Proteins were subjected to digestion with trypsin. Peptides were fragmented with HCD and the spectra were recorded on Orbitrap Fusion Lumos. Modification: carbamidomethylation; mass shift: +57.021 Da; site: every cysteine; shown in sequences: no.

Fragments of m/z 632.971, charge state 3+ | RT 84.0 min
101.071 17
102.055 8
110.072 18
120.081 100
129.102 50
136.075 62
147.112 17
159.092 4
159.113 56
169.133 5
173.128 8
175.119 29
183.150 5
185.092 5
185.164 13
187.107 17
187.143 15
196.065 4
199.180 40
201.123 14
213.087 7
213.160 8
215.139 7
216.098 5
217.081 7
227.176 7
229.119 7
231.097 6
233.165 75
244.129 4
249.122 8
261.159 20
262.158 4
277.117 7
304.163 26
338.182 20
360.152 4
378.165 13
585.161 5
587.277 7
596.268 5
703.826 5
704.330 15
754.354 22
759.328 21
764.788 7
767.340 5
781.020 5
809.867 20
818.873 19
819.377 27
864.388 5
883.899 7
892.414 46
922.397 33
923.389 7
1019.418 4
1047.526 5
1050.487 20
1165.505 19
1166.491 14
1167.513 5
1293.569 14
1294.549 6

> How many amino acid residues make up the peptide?
The peptide is 14 residues long.

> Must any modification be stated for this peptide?
The answer is no.

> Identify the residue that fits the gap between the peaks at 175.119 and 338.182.
Gap of 163.063 observed, consistent with residue mass 163.063 for tyrosine (Y).

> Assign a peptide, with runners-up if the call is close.
1. IFETLQDKYYEEYR: 99%

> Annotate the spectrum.
120.08 → imm F
233.17 → a2
136.08 → imm Y
892.41 → y13^2
922.40 → y6
175.12 → y1
819.38 → y12^2 isotope
754.35 → y11^2
759.33 → y5
809.87 → y12-H2O^2
1050.49 → y7
338.18 → y2
261.16 → b2
1165.51 → y8
818.87 → y12^2
101.07 → imm Q
187.14 → int(TL-CO)
1293.57 → y9
378.17 → int(FET)
249.12 → int(FE-CO)
102.06 → imm E
883.90 → y13-NH3^2
215.14 → int(TL)
213.09 → int(ET-H2O)
277.12 → int(FE)
231.10 → int(ET)
596.27 → y4
703.83 → y10^2
360.15 → int(FET-H2O)
244.13 → int(DK)

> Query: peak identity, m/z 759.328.
You are looking at y5 at m/z 759.328, which corresponds to the last 5 residues (YEEYR), charge 1+.

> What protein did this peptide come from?
Tuftelin-interacting protein 11 (Tfip11, Q9ERA6), residues 404 to 417.

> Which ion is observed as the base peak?
The signal at m/z 120.081 corresponds to imm F, namely the immonium ion of phenylalanine.

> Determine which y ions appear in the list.
y1, y2, y4, y5, y6, y7, y8, y9, y10, y11, y12 and y13.